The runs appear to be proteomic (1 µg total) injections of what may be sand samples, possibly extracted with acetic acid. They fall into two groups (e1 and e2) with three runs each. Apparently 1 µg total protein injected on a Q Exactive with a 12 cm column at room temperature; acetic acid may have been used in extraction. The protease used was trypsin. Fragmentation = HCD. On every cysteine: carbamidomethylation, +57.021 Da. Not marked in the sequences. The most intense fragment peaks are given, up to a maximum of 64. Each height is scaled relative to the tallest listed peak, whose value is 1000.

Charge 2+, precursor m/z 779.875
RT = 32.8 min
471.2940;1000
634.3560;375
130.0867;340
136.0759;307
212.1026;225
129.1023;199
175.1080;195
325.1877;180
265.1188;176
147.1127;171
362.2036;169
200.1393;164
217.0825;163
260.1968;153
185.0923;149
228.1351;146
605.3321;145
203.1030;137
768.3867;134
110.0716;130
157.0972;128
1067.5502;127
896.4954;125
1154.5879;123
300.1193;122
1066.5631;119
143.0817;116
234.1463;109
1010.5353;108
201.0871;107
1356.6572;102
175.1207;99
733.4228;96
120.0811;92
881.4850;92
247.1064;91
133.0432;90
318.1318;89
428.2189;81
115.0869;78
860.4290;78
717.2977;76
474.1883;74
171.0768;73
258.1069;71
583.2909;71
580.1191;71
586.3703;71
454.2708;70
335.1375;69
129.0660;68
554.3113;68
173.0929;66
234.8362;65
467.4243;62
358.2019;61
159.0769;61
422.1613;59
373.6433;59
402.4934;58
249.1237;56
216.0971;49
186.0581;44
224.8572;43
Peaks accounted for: y1-H2O 129.1023, y1-NH3 130.0867, imm. Y 136.0759, y1 147.1127, a2 175.1080, b2-H2O 185.0923, int(NL-CO) 200.1393, b2 203.1030, int(PN) 212.1026, int(TD) 217.0825, int(NL) 228.1351, y2 260.1968, b3-H2O 300.1193, b3 318.1318, int(PNL) 325.1877, int(GNY) 335.1375, y4-NH3 454.2708, y4 471.2940, b5-H2O 474.1883, y5 634.3560, y6 733.4228, y7 896.4954, y8 1010.5353, y9 1067.5502, y10 1154.5879, y12 1356.6572
Match: TTDSSGNYVYPNLK
P(correct): 0.99
Formula: C68H103N17O25; Theoretical neutral mass: 1557.7311 Da; Share of listed intensity explained: 60%; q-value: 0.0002; Residues the ladder does not order: P11-N12